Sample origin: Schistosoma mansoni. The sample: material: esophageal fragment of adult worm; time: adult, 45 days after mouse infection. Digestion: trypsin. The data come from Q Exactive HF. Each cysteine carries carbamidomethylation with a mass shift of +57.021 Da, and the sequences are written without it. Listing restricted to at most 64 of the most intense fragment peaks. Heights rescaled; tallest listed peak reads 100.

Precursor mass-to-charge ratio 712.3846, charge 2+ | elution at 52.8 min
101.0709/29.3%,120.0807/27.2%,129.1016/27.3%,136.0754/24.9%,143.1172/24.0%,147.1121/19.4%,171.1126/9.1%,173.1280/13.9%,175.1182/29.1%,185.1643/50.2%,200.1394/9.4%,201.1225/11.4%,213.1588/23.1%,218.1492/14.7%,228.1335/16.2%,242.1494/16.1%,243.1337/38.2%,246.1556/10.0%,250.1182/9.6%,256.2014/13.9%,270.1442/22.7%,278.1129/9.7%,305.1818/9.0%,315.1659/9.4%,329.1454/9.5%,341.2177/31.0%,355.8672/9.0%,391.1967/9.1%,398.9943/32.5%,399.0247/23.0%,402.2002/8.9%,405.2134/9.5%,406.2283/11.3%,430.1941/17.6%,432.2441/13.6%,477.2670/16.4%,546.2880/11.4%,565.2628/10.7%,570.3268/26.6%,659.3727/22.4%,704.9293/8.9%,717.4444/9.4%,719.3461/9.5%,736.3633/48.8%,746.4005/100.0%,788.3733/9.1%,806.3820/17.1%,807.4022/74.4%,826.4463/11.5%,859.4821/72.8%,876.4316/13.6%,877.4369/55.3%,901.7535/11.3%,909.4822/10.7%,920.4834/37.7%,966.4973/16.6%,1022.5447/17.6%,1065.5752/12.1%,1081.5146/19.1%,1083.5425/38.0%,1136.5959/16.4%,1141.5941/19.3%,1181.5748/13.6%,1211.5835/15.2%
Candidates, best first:
* VIQYLACVATSAK (confidence 0.99)
Modifications: only the fixed ones; Elemental formula: C63H106N16O19S; Precursor mass error: +0.4 ppm; Cleavages seen: 10 of 12; Residues the ladder does not order: V1-I2, C7-V8
What each peak is:
147.1121 y_1
218.1492 y_2
305.1818 y_3
406.2283 y_4
477.2670 y_5
736.3633 y_7
807.4022 y_8
920.4834 y_9
1083.5425 y_10
213.1588 b_2
341.2177 b_3
129.1016 y_1-H2O
200.1394 y_2-H2O
201.1225 y_2-NH3
185.1643 a_2
405.2134 internal-IQY
101.0709 Q immonium
136.0754 Y immonium